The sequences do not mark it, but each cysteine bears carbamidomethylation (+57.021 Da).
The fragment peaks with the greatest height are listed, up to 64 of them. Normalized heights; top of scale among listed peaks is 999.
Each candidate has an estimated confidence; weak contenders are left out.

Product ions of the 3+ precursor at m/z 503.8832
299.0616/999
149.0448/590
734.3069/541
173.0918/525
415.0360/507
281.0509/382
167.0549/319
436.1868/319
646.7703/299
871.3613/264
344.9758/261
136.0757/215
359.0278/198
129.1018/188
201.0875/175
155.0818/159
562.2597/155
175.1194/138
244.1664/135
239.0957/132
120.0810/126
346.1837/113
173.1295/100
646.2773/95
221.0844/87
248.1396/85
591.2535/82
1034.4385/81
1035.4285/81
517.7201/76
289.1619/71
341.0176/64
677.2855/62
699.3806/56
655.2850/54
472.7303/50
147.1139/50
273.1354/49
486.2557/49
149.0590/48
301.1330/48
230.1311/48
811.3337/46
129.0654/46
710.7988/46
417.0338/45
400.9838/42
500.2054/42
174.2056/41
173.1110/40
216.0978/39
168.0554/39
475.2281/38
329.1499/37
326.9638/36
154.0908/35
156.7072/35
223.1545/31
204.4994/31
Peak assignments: 120.0810 (immonium F); 136.0757 (immonium Y); 173.0918 (a2); 175.1194 (y1); 201.0875 (b2); 273.1354 (internal YH-CO); 289.1619 (y2); 301.1330 (internal YH); 329.1499 (b3); 346.1837 (y3); 436.1868 (y8(2+)); 475.2281 (y4); 517.7201 (y9(2+)); 562.2597 (y5); 591.2535 (y10(2+)); 646.2773 (y11-H2O(2+)); 646.7703 (y11-NH3(2+)); 655.2850 (y11(2+)); 677.2855 (y6); 710.7988 (y12-H2O(2+)); 734.3069 (y7); 871.3613 (y8); 1034.4385 (y9); 1035.4285 (b9)
Sequence: AEQFYHGDSEGNR (confidence 99%)
PTMs: none
Formula: C63H88N20O24
Calculated monoisotopic mass: 1508.6280 Da
Bond coverage: 11 of 12
Residues the ladder does not order: A1-E2

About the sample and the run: The digest was prepared with trypsin. Tandem mass spectra were obtained on Q Exactive HF.